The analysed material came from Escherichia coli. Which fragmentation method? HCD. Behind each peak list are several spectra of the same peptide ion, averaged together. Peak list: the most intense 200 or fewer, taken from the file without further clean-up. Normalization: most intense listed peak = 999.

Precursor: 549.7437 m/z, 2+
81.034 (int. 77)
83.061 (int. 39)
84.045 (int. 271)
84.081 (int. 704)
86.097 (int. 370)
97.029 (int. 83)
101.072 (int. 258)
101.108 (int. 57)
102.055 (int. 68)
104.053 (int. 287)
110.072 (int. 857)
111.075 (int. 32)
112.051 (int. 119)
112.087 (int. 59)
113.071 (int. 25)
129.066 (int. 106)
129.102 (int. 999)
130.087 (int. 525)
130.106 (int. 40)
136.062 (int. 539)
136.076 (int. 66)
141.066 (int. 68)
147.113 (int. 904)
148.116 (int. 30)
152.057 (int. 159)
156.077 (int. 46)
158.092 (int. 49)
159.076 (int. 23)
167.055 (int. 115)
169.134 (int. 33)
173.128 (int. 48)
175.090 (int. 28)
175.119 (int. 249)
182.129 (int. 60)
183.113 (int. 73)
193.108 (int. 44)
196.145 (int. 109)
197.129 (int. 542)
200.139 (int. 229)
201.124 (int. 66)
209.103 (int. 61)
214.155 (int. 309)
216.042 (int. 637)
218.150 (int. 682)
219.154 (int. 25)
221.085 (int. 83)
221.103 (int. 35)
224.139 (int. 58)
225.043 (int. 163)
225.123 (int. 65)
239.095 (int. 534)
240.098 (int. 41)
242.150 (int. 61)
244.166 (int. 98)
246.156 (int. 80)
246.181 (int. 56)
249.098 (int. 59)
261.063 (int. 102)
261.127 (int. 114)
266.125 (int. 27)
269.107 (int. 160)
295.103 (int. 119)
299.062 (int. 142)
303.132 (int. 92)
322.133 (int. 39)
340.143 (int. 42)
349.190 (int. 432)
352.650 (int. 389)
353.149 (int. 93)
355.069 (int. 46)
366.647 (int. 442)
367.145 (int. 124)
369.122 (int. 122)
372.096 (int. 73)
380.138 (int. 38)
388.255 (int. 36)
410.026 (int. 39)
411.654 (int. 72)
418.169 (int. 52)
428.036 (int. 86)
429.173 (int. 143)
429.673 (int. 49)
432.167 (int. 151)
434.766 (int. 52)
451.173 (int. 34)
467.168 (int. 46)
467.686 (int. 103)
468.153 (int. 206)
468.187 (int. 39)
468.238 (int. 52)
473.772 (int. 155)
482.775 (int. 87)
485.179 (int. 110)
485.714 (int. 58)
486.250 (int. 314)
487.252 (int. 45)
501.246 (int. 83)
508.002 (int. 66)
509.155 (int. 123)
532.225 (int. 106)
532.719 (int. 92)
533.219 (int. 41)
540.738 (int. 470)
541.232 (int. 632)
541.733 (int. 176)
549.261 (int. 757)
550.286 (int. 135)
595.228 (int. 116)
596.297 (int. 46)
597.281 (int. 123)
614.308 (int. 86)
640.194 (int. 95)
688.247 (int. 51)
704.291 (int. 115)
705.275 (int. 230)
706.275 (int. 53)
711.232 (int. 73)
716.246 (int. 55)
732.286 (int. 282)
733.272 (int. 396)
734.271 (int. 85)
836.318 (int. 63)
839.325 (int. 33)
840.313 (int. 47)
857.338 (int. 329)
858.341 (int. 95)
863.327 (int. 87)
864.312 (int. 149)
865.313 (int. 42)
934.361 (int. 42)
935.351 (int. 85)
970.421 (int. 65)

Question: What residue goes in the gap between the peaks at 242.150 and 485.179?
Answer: It works out to 243.029, which fits tyrosine (Y) with phosphorylation (residue mass 243.030).

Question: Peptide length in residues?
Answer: Its length is 8 residues.

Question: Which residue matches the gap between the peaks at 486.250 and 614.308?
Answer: A gap of 128.058 fits glutamine (Q), residue mass 128.059.

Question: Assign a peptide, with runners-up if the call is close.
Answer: QLY(+79.97)QHMAK
Assignment confidence: secure

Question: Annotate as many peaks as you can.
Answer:
84.045 → immonium Q-NH3
84.081 → immonium K-NH3
86.097 → immonium L/I
101.072 → a1
101.108 → immonium K
104.053 → immonium M
110.072 → immonium H
111.075 → immonium H isotope
129.102 → y1-H2O
130.087 → y1-NH3
130.106 → y1-H2O isotope
136.076 → immonium Y
147.113 → y1
148.116 → y1 isotope
200.139 → y2-H2O
201.124 → y2-NH3
214.155 → a2
216.042 → immonium Y(ph)
218.150 → y2
219.154 → y2 isotope
224.139 → b2-H2O
225.123 → b2-NH3
242.150 → b2
266.125 → internal QH
269.107 → internal HM
340.143 → internal HMA
349.190 → y3
366.647 → b5-H2O++
367.145 → b5-H2O++ isotope
372.096 → internal Y(+79.97)Q
429.173 → y6++
429.673 → y6++ isotope
432.167 → b6-H2O++
467.168 → b3-H2O
467.686 → b7-H2O++
468.153 → b3-NH3
468.187 → b7-H2O++ isotope
468.238 → y4-H2O
485.179 → b3
485.714 → y7++
486.250 → y4
487.252 → y4 isotope
509.155 → internal Y(+79.97)QH
540.738 → prec-H2O++
541.232 → prec-NH3++
541.733 → prec-NH3++ isotope
595.228 → b4-H2O
597.281 → y5-NH3
614.308 → y5
640.194 → internal Y(+79.97)QHM
732.286 → b5-H2O
733.272 → b5-NH3
734.271 → b5-NH3 isotope
840.313 → y6-NH3
857.338 → y6
858.341 → y6 isotope
863.327 → b6-H2O
864.312 → b6-NH3
865.313 → b6-NH3 isotope
934.361 → b7-H2O
935.351 → b7-NH3
970.421 → y7